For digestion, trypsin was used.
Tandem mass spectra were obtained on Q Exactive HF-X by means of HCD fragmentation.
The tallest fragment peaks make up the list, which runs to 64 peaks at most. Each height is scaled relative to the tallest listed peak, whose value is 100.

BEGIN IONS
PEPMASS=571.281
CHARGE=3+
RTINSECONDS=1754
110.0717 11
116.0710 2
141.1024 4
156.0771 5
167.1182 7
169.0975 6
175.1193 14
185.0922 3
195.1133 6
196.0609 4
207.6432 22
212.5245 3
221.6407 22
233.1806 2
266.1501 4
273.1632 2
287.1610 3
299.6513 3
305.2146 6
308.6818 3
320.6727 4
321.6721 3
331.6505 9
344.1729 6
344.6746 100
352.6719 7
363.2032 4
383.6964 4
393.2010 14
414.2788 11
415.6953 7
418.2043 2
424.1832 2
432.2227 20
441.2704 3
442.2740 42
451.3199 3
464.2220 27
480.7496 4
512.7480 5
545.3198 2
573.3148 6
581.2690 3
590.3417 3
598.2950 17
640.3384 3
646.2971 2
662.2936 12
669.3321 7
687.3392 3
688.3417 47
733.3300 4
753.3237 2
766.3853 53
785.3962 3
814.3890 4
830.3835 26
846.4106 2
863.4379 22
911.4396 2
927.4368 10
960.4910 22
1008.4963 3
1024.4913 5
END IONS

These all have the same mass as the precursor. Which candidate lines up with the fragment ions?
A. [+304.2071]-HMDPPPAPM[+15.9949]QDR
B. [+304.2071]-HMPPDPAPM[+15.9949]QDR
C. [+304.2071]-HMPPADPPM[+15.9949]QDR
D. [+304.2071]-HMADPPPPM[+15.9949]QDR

The answer is [+304.2071]-HMDPPPAPM[+15.9949]QDR, option A.

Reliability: 99%
Labelled peaks: H immonium 110.0717, internal-PA-CO 141.1024, internal-PP-CO 167.1182, internal-PA 169.0975, y1 175.1193, internal-PP 195.1133, b1(2+) 221.6407, internal-PPA 266.1501, b2(2+) 287.1610, y5-CH4SO(2+) 299.6513, tag ion 305.2146, y5(2+) 331.6505, b3(2+) 344.6746, internal-PPPA 363.2032, y7-CH4SO(2+) 383.6964, b4(2+) 393.2010, a1 414.2788, y7(2+) 415.6953, y3 418.2043, y8-CH4SO(2+) 432.2227, b1 442.2740, y8(2+) 464.2220, y9-CH4SO(2+) 480.7496, y9(2+) 512.7480, a2 545.3198, b2 573.3148, y5-CH4SO 598.2950, y5 662.2936, y6-CH4SO 669.3321, b3 688.3417, y6 733.3300, y7-CH4SO 766.3853, b4 785.3962, y7 830.3835, y8-CH4SO 863.4379, y8 927.4368, y9-CH4SO 960.4910, y9 1024.4913